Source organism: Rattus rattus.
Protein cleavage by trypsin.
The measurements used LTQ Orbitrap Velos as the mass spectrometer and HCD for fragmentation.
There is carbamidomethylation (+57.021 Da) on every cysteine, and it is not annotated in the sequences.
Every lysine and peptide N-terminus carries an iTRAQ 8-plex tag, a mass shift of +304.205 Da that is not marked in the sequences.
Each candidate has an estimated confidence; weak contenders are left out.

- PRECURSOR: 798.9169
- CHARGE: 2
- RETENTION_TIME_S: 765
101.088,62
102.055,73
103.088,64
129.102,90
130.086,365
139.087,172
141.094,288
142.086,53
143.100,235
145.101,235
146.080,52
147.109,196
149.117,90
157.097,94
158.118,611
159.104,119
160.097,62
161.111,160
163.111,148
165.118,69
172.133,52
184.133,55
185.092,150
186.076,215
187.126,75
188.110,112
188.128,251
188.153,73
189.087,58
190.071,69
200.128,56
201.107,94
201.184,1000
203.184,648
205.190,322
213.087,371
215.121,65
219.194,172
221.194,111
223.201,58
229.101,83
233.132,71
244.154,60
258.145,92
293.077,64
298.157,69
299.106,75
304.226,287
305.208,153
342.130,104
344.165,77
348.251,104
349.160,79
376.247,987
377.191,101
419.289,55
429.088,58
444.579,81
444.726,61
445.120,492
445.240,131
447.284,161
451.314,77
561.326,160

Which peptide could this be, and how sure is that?
AANEDPDEK
Probability correct: 0.98

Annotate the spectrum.
102.055 = E immonium; 305.208 = tag ion; 348.251 = a1; 376.247 = b1; 419.289 = a2; 445.240 = y5-18^2+; 447.284 = b2; 451.314 = y1; 561.326 = b3

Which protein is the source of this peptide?
Cyclic AMP-dependent transcription factor ATF-2 (Atf2, Q00969, Rattus norvegicus), residues 328 to 336.